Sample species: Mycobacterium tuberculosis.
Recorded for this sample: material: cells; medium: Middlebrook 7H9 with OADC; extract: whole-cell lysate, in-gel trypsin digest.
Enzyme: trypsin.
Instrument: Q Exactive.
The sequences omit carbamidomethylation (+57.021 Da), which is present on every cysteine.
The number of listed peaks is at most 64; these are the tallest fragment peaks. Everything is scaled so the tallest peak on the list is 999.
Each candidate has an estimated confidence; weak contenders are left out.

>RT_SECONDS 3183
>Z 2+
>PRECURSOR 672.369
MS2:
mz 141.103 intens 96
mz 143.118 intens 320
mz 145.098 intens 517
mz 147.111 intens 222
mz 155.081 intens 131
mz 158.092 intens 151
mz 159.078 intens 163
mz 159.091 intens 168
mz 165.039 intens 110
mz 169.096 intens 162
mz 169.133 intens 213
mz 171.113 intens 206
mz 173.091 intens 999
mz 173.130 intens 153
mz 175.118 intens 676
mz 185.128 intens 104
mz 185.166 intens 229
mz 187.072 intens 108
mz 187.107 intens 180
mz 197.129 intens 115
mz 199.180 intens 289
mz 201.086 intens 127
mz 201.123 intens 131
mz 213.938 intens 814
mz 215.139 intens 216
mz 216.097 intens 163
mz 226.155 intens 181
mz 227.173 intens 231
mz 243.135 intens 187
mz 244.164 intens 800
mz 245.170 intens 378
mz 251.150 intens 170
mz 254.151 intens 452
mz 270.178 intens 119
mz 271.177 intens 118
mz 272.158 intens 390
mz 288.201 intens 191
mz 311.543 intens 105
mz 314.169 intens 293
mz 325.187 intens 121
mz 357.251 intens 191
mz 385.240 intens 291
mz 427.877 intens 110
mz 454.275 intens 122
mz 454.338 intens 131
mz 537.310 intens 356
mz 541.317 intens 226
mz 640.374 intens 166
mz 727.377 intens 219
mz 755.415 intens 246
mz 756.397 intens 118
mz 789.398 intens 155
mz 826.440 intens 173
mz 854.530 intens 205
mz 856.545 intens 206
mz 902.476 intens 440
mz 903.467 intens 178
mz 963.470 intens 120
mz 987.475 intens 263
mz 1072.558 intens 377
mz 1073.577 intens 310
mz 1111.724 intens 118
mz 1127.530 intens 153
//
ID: TAVGLFDVSHLGK
ID confidence: near certain, 99%
Intensity explained: 35%
Bonds covered: 8 of 12
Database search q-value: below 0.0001
From protein: Aminomethyltransferase (gcvT, P9WN51)
Protein's organism: Mycobacterium tuberculosis
Neutral mass: 1342.723 Da
Residues whose order the peaks leave open: T1-A2, G4-L5, H10-G12
Peak identities: a2 at 145.098 | y1 at 147.111 | b2-H2O at 155.081 | b2 at 173.091 | y2-NH3 at 187.107 | a3 at 244.164 | b3-H2O at 254.151 | internal VGL at 270.178 | b3 at 272.158 | y4 at 454.275 | y5 at 541.317 | y6 at 640.374 | y7 at 755.415 | y8 at 902.476 | y10 at 1072.558